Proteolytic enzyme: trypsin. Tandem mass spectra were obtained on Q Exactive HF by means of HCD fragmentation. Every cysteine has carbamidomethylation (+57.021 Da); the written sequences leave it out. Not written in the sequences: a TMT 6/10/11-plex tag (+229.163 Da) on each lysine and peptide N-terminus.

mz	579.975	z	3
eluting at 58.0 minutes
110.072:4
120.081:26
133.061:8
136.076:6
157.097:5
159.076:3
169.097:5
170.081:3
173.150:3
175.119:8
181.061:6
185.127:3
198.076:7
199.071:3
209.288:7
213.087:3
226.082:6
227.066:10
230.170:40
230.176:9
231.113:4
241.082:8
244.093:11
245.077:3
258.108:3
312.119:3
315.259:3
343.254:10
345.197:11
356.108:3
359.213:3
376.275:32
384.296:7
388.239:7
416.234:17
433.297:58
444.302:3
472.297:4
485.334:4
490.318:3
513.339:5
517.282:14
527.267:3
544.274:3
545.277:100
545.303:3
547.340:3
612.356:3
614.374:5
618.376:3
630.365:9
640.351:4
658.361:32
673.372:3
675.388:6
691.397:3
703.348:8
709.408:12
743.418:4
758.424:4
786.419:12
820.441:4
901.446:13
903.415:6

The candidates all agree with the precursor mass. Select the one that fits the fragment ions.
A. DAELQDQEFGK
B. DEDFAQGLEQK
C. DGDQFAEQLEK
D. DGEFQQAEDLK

A. Matched b and y fragment ions: 9 for A, 2 for B, 2 for C and 2 for D.

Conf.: almost certain, 99%
Fragment ions: 376.28 = y1, 433.30 = y2, 709.41 = y4, 345.20 = b1, 416.23 = b2, 545.28 = b3, 658.36 = b4, 786.42 = b5, 901.45 = b6, 691.40 = y4-H2O, 820.44 = y5-NH3, 527.27 = b3-H2O, 640.35 = b4-H2O, 388.24 = a2, 517.28 = a3, 630.37 = a4, 758.42 = a5, 244.09 = QD internal, 258.11 = QE internal, 120.08 = imm(F), 230.17 = cleaved tag